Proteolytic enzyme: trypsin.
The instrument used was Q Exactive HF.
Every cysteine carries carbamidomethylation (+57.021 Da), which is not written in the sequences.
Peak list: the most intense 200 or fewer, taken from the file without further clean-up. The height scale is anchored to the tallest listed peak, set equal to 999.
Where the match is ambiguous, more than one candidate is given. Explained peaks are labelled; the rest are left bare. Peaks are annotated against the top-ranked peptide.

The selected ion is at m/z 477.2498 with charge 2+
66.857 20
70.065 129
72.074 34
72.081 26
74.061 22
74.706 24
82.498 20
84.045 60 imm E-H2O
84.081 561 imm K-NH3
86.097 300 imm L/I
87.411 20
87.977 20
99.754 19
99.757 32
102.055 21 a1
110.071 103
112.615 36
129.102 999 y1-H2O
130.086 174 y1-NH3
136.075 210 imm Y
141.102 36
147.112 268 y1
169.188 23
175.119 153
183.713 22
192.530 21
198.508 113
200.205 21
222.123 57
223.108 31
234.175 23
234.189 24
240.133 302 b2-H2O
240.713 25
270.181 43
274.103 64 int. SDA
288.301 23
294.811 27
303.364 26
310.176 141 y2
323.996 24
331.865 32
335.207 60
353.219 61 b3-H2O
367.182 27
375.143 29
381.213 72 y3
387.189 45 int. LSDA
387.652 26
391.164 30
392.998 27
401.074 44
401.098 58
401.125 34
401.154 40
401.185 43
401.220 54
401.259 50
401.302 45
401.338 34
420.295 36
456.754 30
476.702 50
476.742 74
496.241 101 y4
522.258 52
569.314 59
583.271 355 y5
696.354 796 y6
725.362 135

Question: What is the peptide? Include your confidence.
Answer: EKLSDAYK
Confidence: confident
Close rivals: none

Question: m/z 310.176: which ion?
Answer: m/z 310.176 is y2: the last 2 residues (YK), charge 1+.